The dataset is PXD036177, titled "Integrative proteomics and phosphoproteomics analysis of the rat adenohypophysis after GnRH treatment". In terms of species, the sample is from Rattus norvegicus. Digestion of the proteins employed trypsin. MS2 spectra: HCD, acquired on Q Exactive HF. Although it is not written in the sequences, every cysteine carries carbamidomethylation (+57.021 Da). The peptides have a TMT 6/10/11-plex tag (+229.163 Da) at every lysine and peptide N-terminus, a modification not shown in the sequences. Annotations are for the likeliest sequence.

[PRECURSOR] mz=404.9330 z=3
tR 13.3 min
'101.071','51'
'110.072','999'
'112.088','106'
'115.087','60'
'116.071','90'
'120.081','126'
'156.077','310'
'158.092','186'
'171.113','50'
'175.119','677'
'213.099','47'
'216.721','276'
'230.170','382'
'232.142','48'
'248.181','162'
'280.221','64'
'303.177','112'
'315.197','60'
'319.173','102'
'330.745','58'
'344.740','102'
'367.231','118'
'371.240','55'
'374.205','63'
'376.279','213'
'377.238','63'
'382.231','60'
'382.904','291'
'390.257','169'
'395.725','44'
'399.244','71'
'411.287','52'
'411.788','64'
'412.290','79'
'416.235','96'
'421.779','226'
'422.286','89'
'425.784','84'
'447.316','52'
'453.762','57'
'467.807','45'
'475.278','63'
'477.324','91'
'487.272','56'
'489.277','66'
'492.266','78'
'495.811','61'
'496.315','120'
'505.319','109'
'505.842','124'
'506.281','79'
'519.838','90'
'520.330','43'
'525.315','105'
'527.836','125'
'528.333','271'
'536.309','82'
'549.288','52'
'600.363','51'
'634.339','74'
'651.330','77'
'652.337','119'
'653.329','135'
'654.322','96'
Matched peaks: 175.119 -> y(1); 371.240 -> y(3); 525.315 -> y(5); 344.740 -> b(2)^2; 421.779 -> b(4)^2; 519.838 -> b(6)^2; 158.092 -> y(1)-17; 112.088 -> imm. R-17; 230.170 -> tag ion
Likeliest peptide: KTPGPVR 0.70
Measured neutral mass: 1211.777 Da